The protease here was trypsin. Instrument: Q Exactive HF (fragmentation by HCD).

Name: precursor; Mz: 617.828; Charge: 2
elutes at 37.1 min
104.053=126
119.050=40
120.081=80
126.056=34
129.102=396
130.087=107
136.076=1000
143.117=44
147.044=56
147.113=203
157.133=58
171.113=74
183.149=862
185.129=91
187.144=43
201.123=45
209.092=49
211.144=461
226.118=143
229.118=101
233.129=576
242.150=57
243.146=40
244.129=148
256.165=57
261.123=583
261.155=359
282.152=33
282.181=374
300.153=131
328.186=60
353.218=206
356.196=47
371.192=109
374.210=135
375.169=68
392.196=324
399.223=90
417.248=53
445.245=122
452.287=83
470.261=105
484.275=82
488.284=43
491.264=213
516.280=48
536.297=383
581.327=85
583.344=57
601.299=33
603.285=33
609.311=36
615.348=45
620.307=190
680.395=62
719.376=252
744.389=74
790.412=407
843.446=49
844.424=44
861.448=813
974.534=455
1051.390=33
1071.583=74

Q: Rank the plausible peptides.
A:
1) YPLAAVEVMNK [almost certain]

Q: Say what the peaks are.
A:
ion	m/z
Imm-M	104.053
y1-H2O	129.102
y1-NH3	130.087
Imm-Y	136.076
internal AV-CO	143.117
y1	147.113
internal LA-CO	157.133
internal AV	171.113
internal PL-CO	183.149
internal LA	185.129
internal VE-CO	201.123
internal PL	211.144
internal VE	229.118
a2	233.129
internal AAV	242.150
y2-H2O	243.146
y2-NH3	244.129
internal LAA	256.165
b2	261.123
y2	261.155
internal PLA	282.181
internal AVE	300.153
internal VEV	328.186
internal PLAA	353.218
b3-H2O	356.196
internal AAVE	371.192
b3	374.210
y3-NH3	375.169
y3	392.196
internal AVEV	399.223
a4	417.248
b4	445.245
internal PLAAV	452.287
a5	488.284
y4	491.264
b5	516.280
y10 2+	536.297
internal PLAAVE	581.327
y5-NH3	603.285
parent-NH3 2+	609.311
b6	615.348
y5	620.307
y6	719.376
b7	744.389
y7	790.412
y8-NH3	844.424
y8	861.448
y9	974.534
y10	1071.583

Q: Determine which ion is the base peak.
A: m/z 136.076 = Imm-Y; the immonium ion of tyrosine.

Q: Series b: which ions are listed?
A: b2, b3, b4, b5, b6 and b7.

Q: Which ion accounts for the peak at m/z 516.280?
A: m/z 516.280 is due to b5, that is, the first 5 residues (YPLAA), charge 1+.

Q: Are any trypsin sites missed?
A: No site was missed.